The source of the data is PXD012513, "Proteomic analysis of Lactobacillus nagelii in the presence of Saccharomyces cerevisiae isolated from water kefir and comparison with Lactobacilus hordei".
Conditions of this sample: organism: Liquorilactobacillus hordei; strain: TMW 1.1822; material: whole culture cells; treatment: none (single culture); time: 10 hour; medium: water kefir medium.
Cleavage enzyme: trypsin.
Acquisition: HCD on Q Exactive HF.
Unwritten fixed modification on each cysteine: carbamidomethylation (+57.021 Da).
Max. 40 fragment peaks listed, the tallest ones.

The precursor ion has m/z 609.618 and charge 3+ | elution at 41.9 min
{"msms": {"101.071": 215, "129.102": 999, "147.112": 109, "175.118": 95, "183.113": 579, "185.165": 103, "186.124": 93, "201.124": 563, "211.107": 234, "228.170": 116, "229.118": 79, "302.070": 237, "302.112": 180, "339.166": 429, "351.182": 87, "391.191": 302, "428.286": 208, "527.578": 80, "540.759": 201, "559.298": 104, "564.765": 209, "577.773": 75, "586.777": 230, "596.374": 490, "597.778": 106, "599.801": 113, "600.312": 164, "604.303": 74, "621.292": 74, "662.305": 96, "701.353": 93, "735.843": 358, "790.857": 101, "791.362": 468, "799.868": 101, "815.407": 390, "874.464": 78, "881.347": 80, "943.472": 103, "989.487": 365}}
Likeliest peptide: EVQFENHQGGPNVSER
Probability correct: 99%
Mods: none | Chemical formula: C76H115N25O28 | Explained intensity: 47% | Cleavages seen: 11 of 15 | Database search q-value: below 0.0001 | Stretches of unproven order: E1-V2, N12-V13, S14-E15
Fragment annotation: 175.118: y1; 391.191: y3; 604.303: y5; 701.353: y6; 351.182: y6++; 815.407: y8; 943.472: y9; 540.759: y10++; 597.778: y11++; 662.305: y12++; 735.843: y13++; 799.868: y14++; 229.118: b2; 790.857: y14-H2O++; 791.362: y14-NH3++; 211.107: b2-H2O; 339.166: b3-H2O; 201.124: a2; 101.071: Imm-Q
Apparently also in the isolation window: VKDYDPAPAIK (2+), giving 147.112: y1; 228.170: b2; 428.286: y4; 596.374: y6; 874.464: y8; 989.487: y9